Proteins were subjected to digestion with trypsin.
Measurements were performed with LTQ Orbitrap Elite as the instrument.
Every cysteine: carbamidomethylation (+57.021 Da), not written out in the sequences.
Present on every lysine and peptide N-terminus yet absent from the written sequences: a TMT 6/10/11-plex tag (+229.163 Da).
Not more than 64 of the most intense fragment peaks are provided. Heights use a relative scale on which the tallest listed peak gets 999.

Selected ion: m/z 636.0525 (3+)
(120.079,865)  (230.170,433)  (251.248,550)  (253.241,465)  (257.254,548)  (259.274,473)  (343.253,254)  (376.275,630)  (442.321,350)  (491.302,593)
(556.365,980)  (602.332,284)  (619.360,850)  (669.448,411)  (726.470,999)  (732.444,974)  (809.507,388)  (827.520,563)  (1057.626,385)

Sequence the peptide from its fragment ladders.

A precursor at m/z 636.0525 with charge 3+ means a neutral mass of 1905.136 Da.

y series, C-terminal residue first, counted from water plus a proton (19.018):
y1 376.275: +357.257 = K(+229.16)
y2 491.302: +115.027 = D
y3 619.360: +128.058 = Q
y4 732.444: +113.084 = L/I
Step from the final y ion to the whole peptide (MH+): 1173.70 = a gap, not read here

In the b series, reading runs from the N-terminus and begins at a proton (1.007):
b1 343.253: +342.246 = L/I with the terminal +229.16
b2 442.321: +99.068 = V
b3 556.365: +114.044 = N
b4 669.448: +113.083 = L/I
b5 726.470: +57.022 = G
b6 827.520: +101.050 = T

Across the two ladders, b 827.520 to the complement of y 732.444: 347.19 = a gap, not read here

Putting the steps together: LVNLGT(347.19 Da)LQDK. This is not a full sequence. I and L are not distinguished.

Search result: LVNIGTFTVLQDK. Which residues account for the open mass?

347.19 = FTV (calculated 347.185)
The whole peptide comes to 1905.134 Da, against 1905.136 measured.

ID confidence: 0.99
Labelled peaks: 376.28 y1; 491.30 y2; 619.36 y3; 732.44 y4; 343.25 b1; 442.32 b2; 556.37 b3; 669.45 b4; 726.47 b5; 827.52 b6; 602.33 y3-NH3; 809.51 b6-H2O; 1057.63 b8-H2O; 120.08 Imm-F; 230.17 whole tag